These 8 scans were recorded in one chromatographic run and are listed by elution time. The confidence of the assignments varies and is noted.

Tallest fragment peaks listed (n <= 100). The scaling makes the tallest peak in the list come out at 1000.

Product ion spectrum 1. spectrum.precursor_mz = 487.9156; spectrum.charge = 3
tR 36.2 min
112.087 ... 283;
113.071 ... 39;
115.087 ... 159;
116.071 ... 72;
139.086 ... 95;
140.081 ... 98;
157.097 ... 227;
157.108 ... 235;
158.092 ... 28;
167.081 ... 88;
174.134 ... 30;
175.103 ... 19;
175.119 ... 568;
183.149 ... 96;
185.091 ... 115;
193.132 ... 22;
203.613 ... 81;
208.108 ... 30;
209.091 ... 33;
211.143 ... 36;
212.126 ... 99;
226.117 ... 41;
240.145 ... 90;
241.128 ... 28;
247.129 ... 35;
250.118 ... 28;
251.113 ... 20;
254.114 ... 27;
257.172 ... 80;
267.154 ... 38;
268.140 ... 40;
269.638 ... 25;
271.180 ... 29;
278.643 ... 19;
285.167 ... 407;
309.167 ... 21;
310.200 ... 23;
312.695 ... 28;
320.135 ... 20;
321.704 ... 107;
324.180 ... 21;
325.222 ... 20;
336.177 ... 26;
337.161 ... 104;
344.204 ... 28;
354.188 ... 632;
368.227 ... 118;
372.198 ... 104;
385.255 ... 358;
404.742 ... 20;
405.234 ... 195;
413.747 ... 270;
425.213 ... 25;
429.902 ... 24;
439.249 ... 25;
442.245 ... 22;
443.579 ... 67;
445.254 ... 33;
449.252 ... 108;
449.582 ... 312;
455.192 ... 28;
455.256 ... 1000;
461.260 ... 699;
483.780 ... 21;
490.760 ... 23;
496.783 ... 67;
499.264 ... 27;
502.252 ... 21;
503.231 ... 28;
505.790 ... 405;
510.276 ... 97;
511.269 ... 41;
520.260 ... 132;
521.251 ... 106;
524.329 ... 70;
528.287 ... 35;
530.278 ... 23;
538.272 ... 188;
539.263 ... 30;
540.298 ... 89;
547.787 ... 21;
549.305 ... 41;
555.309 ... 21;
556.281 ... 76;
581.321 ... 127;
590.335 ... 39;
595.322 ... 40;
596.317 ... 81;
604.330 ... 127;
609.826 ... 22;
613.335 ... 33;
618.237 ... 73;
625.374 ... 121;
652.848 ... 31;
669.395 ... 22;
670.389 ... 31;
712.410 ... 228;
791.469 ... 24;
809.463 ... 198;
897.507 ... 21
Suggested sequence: RQS[+79.9663]PSPSTRPIR (0.85); or RQSPS[+79.9663]PSTRPIR (0.15)
The peaks do not settle the modification site.
Organism: Homo sapiens
Observed mass: 1460.725 Da
Identified fragments, taking the likeliest candidate: 175.119 = y1, 385.255 = y3, 193.132 = y3(2+), 271.180 = y4(2+), 321.704 = y5(2+), 413.747 = y7(2+), 505.790 = y9(2+), 285.167 = b2, 157.108 = y1-18, 158.092 = y1-17, 368.227 = y3-17, 524.329 = y4-17, 625.374 = y5-17, 712.410 = y6-17, 809.463 = y7-17, 404.742 = y7-18(2+), 405.234 = y7-17(2+), 496.783 = y9-18(2+), 540.298 = y10-98(2+), 604.330 = y11-98(2+), 267.154 = b2-18, 268.140 = b2-17, 354.188 = b3-98, 538.272 = b5-98, 618.237 = b5-18, 269.638 = b5-98(2+), 595.322 = b11-98(2+), 257.172 = a2, 455.256 = precursor-98(3+), 157.097 = internal-PS-28, 167.081 = internal-PS-18, 183.149 = internal-PI-28, 185.091 = internal-PS, 211.143 = internal-PI, 112.087 = imm. R-17

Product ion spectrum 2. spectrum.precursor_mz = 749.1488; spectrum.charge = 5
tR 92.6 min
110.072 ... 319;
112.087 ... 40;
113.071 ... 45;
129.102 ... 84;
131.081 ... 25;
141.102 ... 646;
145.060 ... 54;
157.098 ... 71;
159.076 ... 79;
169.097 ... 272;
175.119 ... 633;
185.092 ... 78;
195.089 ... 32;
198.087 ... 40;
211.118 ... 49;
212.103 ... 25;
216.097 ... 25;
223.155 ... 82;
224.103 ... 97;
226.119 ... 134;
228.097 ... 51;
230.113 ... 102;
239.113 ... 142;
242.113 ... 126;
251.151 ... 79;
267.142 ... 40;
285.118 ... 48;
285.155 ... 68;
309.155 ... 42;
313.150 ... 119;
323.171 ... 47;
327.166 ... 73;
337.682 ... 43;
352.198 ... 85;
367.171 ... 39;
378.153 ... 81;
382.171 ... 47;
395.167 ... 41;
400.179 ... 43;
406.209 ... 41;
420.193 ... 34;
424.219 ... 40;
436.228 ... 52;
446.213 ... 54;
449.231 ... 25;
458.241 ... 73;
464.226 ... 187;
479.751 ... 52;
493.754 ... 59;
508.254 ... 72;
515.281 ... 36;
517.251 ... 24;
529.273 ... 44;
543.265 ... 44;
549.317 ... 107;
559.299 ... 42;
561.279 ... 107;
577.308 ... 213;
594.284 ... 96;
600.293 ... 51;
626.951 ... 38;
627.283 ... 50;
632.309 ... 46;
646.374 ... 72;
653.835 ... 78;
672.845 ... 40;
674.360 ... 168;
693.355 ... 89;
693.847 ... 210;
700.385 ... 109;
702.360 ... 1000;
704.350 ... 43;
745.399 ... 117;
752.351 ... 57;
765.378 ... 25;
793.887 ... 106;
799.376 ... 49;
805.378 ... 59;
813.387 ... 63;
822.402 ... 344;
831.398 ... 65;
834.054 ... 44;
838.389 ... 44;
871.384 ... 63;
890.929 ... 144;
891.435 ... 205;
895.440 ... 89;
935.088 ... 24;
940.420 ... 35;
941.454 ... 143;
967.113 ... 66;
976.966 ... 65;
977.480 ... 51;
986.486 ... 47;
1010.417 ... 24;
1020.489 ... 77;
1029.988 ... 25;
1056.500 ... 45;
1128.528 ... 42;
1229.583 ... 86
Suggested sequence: APPQTHLPSGASSGTGSASATHGGGS[+79.9663]PPGTRGPGASVHDR (0.90)
Organism: Homo sapiens
Observed mass: 3740.708 Da
Identified fragments: 175.119 = y1, 895.440 = y9, 653.835 = y13(2+), 436.228 = y13(3+), 702.360 = y14(2+), 871.384 = y18(2+), 626.951 = y19(3+), 169.097 = b2, 632.309 = b6, 745.399 = b7, 493.754 = b10(2+), 529.273 = b11(2+), 508.254 = y4-18, 693.355 = y14-18(2+), 693.847 = y14-17(2+), 765.378 = y16-98(2+), 805.378 = y16-18(2+), 822.402 = y18-98(2+), 890.929 = y19-98(2+), 941.454 = y20-98(2+), 976.966 = y21-98(2+), 793.887 = b18-18(2+), 1020.489 = b23-18(2+), 141.102 = a2, 131.081 = internal-AS-28, 145.060 = internal-SG, 157.098 = internal-PS-28, 159.076 = internal-AS, 185.092 = internal-PS, 195.089 = internal-HG, 198.087 = internal-SGA-18, 211.118 = internal-TH-28, 212.103 = internal-GPG, 216.097 = internal-SGA, 223.155 = internal-HL-28, 224.103 = internal-PSG-18, 226.119 = internal-PQ, 230.113 = internal-QT, 239.113 = internal-TH, 242.113 = internal-PSG, 251.151 = internal-HL, 309.155 = internal-PQT-18, 313.150 = internal-PSGA, 323.171 = internal-PPQ, 327.166 = internal-PQT, 352.198 = internal-THL, 367.171 = internal-QTH, 400.179 = internal-PSGAS, 424.219 = internal-PPQT, 464.226 = internal-PQTH, 561.279 = internal-PPQTH, 577.308 = internal-PQTHL, 674.360 = internal-PPQTHL, 110.072 = imm. H, 112.087 = imm. R-17, 627.283 = y19(3+) isotope, 891.435 = y19-98(2+) isotope

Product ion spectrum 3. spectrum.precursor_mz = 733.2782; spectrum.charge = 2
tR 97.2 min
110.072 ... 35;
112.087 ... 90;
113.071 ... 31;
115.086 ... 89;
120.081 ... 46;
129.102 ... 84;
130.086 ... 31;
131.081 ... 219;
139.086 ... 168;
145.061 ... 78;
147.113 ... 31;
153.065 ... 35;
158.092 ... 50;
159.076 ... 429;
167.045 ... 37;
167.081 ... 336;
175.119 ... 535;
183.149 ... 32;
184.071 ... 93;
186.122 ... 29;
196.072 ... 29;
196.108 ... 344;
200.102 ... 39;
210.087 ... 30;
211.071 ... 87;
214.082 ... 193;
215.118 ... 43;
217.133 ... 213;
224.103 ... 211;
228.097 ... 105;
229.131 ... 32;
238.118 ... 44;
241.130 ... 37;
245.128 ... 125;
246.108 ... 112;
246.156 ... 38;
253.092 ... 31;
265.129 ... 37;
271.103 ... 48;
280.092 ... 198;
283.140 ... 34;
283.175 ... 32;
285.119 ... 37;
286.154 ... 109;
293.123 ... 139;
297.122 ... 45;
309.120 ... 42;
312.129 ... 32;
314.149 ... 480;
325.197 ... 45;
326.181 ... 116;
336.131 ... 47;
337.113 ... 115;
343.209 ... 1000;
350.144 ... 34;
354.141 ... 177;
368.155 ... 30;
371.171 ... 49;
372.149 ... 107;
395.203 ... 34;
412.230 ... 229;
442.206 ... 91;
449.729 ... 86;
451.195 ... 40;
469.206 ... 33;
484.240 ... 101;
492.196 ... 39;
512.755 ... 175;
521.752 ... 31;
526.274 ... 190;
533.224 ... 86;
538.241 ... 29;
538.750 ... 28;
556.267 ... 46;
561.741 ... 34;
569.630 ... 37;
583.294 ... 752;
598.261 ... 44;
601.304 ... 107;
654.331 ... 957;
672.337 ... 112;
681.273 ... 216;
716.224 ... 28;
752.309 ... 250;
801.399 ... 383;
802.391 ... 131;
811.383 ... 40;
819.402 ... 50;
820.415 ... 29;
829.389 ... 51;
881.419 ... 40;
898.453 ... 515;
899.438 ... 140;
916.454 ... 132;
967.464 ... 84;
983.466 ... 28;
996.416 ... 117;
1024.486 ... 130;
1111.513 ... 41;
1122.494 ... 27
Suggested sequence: TGSGS[+79.9663]PFAGNS[+79.9663]PAR (0.99)
Organism: Homo sapiens
Observed mass: 1464.542 Da
Identified fragments: 175.119 = y1, 246.156 = y2, 343.209 = y3, 681.273 = y6, 752.309 = y7, 159.076 = b2, 246.108 = b3, 158.092 = y1-17, 229.131 = y2-17, 325.197 = y3-18, 326.181 = y3-17, 412.230 = y4-98, 492.196 = y4-18, 526.274 = y5-98, 583.294 = y6-98, 654.331 = y7-98, 801.399 = y8-98, 898.453 = y9-98, 449.729 = y9-98(2+), 533.224 = y10-98(2+), 561.741 = y11-98(2+), 228.097 = b3-18, 285.119 = b4-18, 372.149 = b5-98, 469.206 = b6-98, 131.081 = a2, 145.061 = internal-GS, 217.133 = internal-PF-28, 245.128 = internal-PF, 112.087 = imm. R-17, 120.081 = imm. F

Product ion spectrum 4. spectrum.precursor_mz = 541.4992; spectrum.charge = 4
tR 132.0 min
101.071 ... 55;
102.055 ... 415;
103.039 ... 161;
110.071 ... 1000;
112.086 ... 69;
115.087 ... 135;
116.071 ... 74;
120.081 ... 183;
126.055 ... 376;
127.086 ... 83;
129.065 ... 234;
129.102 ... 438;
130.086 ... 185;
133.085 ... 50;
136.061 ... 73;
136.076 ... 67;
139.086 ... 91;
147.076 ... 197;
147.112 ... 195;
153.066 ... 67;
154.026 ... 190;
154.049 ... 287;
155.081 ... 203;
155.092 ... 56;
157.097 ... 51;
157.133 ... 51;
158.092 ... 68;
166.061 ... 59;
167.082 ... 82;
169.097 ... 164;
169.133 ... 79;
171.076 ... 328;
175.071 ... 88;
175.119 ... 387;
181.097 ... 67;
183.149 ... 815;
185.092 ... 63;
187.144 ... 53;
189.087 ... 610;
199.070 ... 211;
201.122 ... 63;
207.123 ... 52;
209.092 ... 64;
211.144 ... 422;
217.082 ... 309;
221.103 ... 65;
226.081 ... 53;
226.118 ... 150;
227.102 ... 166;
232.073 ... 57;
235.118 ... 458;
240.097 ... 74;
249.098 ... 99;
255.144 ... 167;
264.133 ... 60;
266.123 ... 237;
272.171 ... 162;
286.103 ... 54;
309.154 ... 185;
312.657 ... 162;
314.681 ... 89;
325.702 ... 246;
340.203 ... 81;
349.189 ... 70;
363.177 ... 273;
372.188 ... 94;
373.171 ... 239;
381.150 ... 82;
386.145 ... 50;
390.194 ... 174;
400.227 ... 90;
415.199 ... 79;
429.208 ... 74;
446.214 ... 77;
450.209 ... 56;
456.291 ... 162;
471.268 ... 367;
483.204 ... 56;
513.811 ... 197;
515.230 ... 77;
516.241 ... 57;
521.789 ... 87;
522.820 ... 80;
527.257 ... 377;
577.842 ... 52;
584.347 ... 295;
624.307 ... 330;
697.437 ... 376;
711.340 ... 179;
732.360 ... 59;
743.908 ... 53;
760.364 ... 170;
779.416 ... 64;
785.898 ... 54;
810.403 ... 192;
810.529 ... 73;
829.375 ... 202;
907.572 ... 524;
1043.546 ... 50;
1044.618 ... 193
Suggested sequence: SES[+79.9663]PFRETEPLVSPHQDK (0.65); or SESPFRET[+79.9663]EPLVSPHQDK (0.20)
The peaks do not settle the modification site.
Organism: Homo sapiens
Observed mass: 2161.968 Da
Identified fragments, taking the likeliest candidate: 147.112 = y1, 390.194 = y3, 527.257 = y4, 264.133 = y4(2+), 624.307 = y5, 312.657 = y5(2+), 711.340 = y6, 810.403 = y7, 217.082 = b2, 129.102 = y1-18, 130.086 = y1-17, 372.188 = y3-18, 373.171 = y3-17, 199.070 = b2-18, 286.103 = b3-98, 189.087 = a2, 363.177 = internal-PHQ, 381.150 = internal-HQD, 450.209 = internal-SPHQ, 516.241 = internal-RETE, 760.364 = internal-PFRETE, 101.071 = imm. Q, 102.055 = imm. E, 110.071 = imm. H, 112.086 = imm. R-17, 120.081 = imm. F

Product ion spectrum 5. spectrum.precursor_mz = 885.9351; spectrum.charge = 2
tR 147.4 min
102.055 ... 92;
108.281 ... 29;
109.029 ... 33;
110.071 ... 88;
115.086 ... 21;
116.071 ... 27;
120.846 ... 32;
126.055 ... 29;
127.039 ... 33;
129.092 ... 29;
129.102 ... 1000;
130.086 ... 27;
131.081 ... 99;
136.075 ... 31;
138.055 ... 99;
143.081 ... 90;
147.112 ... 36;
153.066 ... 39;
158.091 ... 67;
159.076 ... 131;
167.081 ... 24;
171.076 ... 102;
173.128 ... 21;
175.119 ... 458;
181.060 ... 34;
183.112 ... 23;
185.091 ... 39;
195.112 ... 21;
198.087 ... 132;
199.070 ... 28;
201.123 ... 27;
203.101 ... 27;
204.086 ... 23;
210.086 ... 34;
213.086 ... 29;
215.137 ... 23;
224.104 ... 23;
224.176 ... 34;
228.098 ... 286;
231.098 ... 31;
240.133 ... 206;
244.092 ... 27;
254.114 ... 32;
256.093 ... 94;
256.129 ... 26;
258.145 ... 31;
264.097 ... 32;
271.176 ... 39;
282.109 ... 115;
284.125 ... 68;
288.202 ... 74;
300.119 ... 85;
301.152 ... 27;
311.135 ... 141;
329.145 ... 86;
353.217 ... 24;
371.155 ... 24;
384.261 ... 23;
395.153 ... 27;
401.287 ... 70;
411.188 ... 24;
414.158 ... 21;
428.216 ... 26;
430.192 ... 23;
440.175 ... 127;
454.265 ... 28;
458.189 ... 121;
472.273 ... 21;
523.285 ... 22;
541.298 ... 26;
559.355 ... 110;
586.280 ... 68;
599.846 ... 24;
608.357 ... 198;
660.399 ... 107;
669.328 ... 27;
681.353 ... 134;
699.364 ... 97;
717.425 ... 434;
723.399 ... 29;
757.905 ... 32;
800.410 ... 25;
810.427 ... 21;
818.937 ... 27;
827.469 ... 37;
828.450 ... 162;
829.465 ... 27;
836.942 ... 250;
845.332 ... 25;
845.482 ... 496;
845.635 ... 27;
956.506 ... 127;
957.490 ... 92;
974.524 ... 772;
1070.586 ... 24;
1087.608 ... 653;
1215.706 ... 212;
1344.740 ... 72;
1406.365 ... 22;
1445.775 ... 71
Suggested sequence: SAS[+79.9663]TEKLEQGTSALIR (0.98)
Organism: Homo sapiens
Observed mass: 1769.856 Da
Identified fragments: 175.119 = y1, 288.202 = y2, 401.287 = y3, 559.355 = y5, 660.399 = y6, 717.425 = y7, 845.482 = y8, 974.524 = y9, 1087.608 = y10, 1215.706 = y11, 608.357 = y11(2+), 1344.740 = y12, 723.399 = y13(2+), 159.076 = b2, 158.091 = y1-17, 271.176 = y2-17, 384.261 = y3-17, 827.469 = y8-18, 828.450 = y8-17, 956.506 = y9-18, 957.490 = y9-17, 1070.586 = y10-17, 599.846 = y11-17(2+), 757.905 = y14-98(2+), 228.098 = b3-98, 329.145 = b4-98, 458.189 = b5-98, 586.280 = b6-98, 699.364 = b7-98, 131.081 = a2, 836.942 = precursor-98(2+), 203.101 = internal-TE-28, 213.086 = internal-TE-18, 231.098 = internal-TE, 240.133 = internal-EK-18, 258.145 = internal-EK, 428.216 = internal-LEQG, 472.273 = internal-TEKL, 102.055 = imm. E

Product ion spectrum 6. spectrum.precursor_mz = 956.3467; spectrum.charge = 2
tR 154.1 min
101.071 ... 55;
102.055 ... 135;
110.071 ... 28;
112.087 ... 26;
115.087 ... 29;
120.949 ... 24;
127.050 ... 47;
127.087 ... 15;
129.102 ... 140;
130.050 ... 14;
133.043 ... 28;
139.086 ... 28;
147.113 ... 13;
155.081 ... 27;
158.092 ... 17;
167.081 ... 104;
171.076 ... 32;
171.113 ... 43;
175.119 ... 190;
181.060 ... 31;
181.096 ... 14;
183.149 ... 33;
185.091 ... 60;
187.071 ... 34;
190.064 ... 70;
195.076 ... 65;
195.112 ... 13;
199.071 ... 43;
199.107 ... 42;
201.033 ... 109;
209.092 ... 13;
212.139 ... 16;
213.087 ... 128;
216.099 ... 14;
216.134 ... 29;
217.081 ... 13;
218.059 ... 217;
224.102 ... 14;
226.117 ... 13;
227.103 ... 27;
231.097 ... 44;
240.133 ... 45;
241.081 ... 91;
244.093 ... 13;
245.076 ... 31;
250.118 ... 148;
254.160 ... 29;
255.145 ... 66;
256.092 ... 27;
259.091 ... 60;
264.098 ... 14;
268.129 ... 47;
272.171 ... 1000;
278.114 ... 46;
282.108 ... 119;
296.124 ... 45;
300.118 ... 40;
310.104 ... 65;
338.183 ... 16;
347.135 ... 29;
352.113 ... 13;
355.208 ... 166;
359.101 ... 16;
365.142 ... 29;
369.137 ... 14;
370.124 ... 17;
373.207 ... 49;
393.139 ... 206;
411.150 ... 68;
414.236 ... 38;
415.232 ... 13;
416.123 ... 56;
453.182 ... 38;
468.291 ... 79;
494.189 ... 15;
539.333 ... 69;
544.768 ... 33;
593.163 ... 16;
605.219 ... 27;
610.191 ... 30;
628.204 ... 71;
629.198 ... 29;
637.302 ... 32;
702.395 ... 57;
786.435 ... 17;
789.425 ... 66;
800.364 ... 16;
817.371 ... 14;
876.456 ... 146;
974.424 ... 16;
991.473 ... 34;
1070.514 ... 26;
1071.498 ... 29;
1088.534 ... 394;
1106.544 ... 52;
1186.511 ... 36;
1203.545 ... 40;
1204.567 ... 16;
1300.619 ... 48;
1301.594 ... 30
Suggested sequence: GC[+57.0215]ES[+79.9663]PDPDSSYALT[+79.9663]PR (0.99)
Organism: Homo sapiens
Observed mass: 1910.679 Da
Identified fragments: 175.119 = y1, 272.171 = y2, 453.182 = y3, 637.302 = y5, 800.364 = y6, 974.424 = y8, 1186.511 = y10, 218.059 = b2, 158.092 = y1-17, 254.160 = y2-18, 255.145 = y2-17, 355.208 = y3-98, 468.291 = y4-98, 539.333 = y5-98, 702.395 = y6-98, 789.425 = y7-98, 876.456 = y8-98, 991.473 = y9-98, 1088.534 = y10-98, 544.768 = y10-98(2+), 1203.545 = y11-98, 1300.619 = y12-98, 416.123 = b4-98, 628.204 = b6-98, 190.064 = a2, 185.091 = internal-PD-28, 213.087 = internal-PD, 282.108 = internal-PDS-18, 300.118 = internal-PDS, 102.055 = imm. E, 112.087 = imm. R-17, 133.043 = imm. C(cam)

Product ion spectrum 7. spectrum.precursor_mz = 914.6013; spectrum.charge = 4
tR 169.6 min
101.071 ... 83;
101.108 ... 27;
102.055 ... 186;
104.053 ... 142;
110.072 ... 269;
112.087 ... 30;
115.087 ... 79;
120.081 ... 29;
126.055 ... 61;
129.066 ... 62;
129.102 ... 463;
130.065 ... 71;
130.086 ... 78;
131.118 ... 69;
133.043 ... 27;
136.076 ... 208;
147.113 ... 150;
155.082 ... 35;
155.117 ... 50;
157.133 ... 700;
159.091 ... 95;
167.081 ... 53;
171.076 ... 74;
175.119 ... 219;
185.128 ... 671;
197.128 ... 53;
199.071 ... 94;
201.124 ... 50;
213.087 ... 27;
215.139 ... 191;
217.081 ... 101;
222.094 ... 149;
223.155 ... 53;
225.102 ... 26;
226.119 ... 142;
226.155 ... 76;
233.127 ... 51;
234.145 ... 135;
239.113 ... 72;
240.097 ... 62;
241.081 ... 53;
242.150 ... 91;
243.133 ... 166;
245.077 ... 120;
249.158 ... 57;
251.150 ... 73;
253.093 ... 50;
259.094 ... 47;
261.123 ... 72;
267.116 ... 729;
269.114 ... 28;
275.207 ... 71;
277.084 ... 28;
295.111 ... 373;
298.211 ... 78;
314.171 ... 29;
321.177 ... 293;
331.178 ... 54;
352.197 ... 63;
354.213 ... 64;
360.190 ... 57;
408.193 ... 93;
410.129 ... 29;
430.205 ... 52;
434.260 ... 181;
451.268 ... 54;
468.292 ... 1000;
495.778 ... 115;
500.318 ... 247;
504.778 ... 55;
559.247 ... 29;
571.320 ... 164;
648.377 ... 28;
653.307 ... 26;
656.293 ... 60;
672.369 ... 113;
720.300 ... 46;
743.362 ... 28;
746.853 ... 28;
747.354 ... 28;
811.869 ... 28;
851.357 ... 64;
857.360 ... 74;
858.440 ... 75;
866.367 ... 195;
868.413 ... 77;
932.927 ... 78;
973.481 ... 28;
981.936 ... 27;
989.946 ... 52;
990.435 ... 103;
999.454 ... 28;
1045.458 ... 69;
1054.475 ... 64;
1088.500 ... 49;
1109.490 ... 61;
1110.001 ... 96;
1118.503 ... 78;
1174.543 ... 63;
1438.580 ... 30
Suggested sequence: IALES[+79.9663]EGRPEEQM[+15.9949]ESDNC[+57.0215]S[+79.9663]GGDDDWTHLSSK (0.45); or IALES[+79.9663]EGRPEEQM[+15.9949]ES[+79.9663]DNC[+57.0215]SGGDDDWTHLSSK (0.25); or IALESEGRPEEQM[+15.9949]ES[+79.9663]DNC[+57.0215]S[+79.9663]GGDDDWTHLSSK (0.20)
The peaks do not settle the modification site.
Organism: Homo sapiens
Observed mass: 3654.376 Da
Identified fragments, taking the likeliest candidate: 147.113 = y1, 234.145 = y2, 321.177 = y3, 434.260 = y4, 571.320 = y5, 672.369 = y6, 858.440 = y7, 973.481 = y8, 1088.500 = y9, 185.128 = b2, 298.211 = b3, 129.102 = y1-18, 130.086 = y1-17, 157.133 = a2, 314.171 = internal-ALE, 352.197 = internal-THL, 410.129 = internal-LES[+79.9663], 101.071 = imm. Q, 101.108 = imm. K, 102.055 = imm. E, 104.053 = imm. M, 110.072 = imm. H, 112.087 = imm. R-17, 133.043 = imm. C(cam), 159.091 = imm. W

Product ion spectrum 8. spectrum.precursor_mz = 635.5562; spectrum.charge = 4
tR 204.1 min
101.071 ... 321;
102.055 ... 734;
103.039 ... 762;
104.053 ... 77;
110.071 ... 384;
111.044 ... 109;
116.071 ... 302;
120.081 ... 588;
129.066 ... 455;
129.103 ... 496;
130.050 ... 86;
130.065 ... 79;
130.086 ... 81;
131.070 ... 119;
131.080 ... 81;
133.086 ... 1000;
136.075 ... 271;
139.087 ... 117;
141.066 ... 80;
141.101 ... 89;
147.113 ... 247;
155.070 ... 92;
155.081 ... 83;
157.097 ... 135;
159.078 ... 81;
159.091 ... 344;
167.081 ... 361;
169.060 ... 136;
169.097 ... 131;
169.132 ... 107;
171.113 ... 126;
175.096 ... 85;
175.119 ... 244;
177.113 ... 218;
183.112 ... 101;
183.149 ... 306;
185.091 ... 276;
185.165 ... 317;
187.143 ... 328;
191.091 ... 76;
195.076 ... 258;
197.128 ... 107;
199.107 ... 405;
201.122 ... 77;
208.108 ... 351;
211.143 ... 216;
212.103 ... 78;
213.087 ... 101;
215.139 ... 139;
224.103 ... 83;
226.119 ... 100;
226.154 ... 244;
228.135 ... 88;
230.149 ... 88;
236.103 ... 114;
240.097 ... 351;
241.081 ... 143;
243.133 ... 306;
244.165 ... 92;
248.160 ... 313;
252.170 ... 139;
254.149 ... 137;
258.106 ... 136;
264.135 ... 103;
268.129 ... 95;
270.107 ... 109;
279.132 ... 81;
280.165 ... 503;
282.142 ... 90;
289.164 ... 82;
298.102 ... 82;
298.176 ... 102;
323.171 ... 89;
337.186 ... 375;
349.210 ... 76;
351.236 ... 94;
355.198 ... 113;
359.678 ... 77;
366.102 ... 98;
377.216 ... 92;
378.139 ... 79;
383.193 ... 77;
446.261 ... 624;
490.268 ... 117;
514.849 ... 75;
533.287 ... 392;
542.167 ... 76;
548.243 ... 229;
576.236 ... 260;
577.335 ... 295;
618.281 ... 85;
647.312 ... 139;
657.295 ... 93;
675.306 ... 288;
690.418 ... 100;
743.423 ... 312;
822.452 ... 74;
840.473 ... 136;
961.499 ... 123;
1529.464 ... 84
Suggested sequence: TPS[+79.9663]PLVLEGTIEQSS[+79.9663]PPLSPTTK (0.45); or TPS[+79.9663]PLVLEGTIEQS[+79.9663]SPPLSPTTK (0.40); or TPS[+79.9663]PLVLEGT[+79.9663]IEQSSPPLSPTTK (0.10)
The peaks do not settle the modification site.
Organism: Homo sapiens
Observed mass: 2538.196 Da
Identified fragments, taking the likeliest candidate: 147.113 = y1, 248.160 = y2, 349.210 = y3, 446.261 = y4, 533.287 = y5, 743.423 = y7, 840.473 = y8, 199.107 = b2, 366.102 = b3, 576.236 = b5, 675.306 = b6, 129.103 = y1-18, 130.086 = y1-17, 230.149 = y2-18, 116.071 = y2-17(2+), 822.452 = y8-18, 268.129 = b3-98, 577.335 = b6-98, 657.295 = b6-18, 690.418 = b7-98, 171.113 = a2, 548.243 = a5, 647.312 = a6, 280.165 = internal-PLS-18, 298.176 = internal-PLS, 378.139 = internal-S[+79.9663]PL, 101.071 = imm. Q, 102.055 = imm. E

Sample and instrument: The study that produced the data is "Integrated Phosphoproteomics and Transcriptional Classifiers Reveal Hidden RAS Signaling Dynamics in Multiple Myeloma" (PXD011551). The material is from Homo sapiens. Sample conditions: health: multiple myeloma; strain: MM.1S; extract: phosphopeptide enrichment (Fe3+-IMAC). Proteins were subjected to digestion with trypsin. The instrument was Q Exactive Plus, and the fragmentation method was HCD.